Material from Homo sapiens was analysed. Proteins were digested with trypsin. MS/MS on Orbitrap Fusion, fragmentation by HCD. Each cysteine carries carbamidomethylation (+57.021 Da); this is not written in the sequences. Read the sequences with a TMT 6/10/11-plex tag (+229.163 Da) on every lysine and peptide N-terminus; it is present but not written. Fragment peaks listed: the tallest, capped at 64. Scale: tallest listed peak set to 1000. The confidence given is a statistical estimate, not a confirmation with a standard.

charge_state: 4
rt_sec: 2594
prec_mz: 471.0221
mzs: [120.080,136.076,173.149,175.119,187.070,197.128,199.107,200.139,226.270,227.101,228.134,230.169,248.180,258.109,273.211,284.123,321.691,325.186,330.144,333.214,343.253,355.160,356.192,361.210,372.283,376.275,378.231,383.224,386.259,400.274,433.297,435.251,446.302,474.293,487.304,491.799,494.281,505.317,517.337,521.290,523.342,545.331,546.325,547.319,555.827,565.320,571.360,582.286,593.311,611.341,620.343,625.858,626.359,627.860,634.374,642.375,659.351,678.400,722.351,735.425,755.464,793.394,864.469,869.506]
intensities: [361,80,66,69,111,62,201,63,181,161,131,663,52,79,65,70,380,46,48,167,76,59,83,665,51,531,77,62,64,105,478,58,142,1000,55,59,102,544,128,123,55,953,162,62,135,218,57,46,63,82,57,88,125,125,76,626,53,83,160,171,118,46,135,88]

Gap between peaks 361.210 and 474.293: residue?
A gap of 113.083 fits leucine or isoleucine (L/I), residue mass 113.084.

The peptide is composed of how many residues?
Residues: 13.

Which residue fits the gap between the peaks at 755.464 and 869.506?
The spacing comes out at 114.042. That corresponds to asparagine (N), residue mass 114.043.

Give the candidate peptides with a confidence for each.
#1 MLAPEGALNIHEK 99%

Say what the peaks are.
[(187.070, "int EG"), (199.107, "int PE-CO"), (200.139, "int LN-CO"), (227.101, "int PE"), (228.134, "int LN"), (230.169, "tag ion"), (258.109, "int EGA"), (284.123, "int PEG"), (321.691, "y3++"), (333.214, "a1+"), (355.160, "int APEG"), (356.192, "int GALN"), (361.210, "b1+"), (376.275, "y1+"), (378.231, "y4++"), (435.251, "y5++"), (446.302, "a2+"), (474.293, "b2+"), (487.304, "y2-H2O+"), (491.799, "y6++"), (505.317, "y2+"), (517.337, "a3+"), (545.331, "b3+"), (547.319, "y8-NH3++"), (555.827, "y8++"), (582.286, "int PEGALN"), (611.341, "y9-H2O++"), (620.343, "y9++"), (642.375, "b4+"), (755.464, "y4+"), (869.506, "y5+")]

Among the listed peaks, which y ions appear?
y1, y2, y3, y4, y5, y6, y8 and y9.

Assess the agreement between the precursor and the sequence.
-0.1 ppm, based on a calculated m/z of 471.0222.

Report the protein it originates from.
Phosphatidylinositol transfer protein alpha isoform (PITPNA, Q00169), residues 74 to 86.